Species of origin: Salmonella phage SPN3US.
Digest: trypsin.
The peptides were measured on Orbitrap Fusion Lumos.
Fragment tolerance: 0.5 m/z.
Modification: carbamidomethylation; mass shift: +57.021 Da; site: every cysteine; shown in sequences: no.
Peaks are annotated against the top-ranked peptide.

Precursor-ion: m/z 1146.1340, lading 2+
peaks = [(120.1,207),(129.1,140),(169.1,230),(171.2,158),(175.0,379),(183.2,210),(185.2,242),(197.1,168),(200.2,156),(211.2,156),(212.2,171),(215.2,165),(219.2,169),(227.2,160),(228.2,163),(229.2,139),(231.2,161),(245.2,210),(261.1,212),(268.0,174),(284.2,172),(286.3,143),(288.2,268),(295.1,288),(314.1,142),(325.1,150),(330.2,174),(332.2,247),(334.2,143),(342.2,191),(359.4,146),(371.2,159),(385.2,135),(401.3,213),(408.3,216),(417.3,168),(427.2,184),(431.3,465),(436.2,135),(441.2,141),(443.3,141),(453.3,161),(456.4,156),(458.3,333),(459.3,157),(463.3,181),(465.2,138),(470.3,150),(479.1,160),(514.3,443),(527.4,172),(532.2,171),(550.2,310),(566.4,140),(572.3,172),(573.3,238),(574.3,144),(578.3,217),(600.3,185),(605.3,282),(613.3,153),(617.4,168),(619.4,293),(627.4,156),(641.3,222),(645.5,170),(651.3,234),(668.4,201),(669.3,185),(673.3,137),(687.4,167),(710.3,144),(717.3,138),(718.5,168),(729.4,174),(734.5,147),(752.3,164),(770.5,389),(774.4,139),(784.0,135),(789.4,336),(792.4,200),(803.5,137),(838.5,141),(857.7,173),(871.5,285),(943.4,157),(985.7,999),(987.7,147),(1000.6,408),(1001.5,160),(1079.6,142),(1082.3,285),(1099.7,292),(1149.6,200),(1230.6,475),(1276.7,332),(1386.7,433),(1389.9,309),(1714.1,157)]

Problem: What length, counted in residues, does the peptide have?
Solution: Residue count: 20.

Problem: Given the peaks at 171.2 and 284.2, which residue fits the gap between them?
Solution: For a gap of 113.0, the match is leucine or isoleucine (L/I), with residue mass 113.1.

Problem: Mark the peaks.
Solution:
y1	175.0
y2	288.2
y3	401.3
y4	458.3
y5	605.3
y6	718.5
y9	985.7
y11	1276.7
y12	1389.9
y15	1714.1
y15^2+	857.7
b2	171.2
b3	284.2
b4	431.3
b5	578.3
b7	789.4
y8-17	871.5
b12-17	1386.7
a5	550.2
immonium F	120.1

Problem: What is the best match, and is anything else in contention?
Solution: VALM(ox)M(ox)PNLLQYPVALFGILR
Confidence: 0.99

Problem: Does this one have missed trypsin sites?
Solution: No.

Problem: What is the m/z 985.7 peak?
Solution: At m/z 985.7: y9, corresponding to the last 9 residues (PVALFGILR), charge 1+.